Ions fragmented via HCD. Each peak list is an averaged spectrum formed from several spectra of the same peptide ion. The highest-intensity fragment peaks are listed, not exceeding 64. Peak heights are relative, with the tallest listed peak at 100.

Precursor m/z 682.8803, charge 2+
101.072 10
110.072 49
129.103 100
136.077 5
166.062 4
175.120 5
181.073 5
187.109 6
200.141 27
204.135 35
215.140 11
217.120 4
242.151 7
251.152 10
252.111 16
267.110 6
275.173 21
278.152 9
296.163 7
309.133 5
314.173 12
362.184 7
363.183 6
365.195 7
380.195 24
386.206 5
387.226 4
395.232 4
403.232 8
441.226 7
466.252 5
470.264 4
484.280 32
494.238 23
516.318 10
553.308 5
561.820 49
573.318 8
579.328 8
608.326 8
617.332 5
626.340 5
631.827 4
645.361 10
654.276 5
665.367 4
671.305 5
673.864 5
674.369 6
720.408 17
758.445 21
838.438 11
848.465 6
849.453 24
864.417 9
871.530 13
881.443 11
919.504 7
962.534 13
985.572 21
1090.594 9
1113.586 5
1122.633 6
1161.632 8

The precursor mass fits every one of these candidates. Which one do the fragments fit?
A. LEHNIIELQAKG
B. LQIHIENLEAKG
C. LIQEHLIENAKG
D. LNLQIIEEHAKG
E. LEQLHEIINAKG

Answer: A, LEHNIIELQAKG. Matching the b and y ions to the spectrum gives 18 for A, 8 for B, 7 for C, 6 for D and 9 for E.

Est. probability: 0.99
Peak identities:
204.135	y2
275.173	y3
403.232	y4
516.318	y5
645.361	y6
758.445	y7
871.530	y8
985.572	y9
1122.633	y10
561.820	y10^2+
626.340	y11^2+
380.195	b3
494.238	b4
720.408	b6
849.453	b7
962.534	b8
1090.594	b9
1161.632	b10
187.109	y2-NH3
386.206	y4-NH3
484.280	y9-H2O^2+
553.308	y10-NH3^2+
617.332	y11-H2O^2+
362.184	b3-H2O
215.140	a2
674.369	parent-NH3^2+
200.141	internal-AK
242.151	internal-LQ
252.111	internal-HN
267.110	internal-EH
365.195	internal-HNI
470.264	internal-NIIE
101.072	imm. Q
110.072	imm. H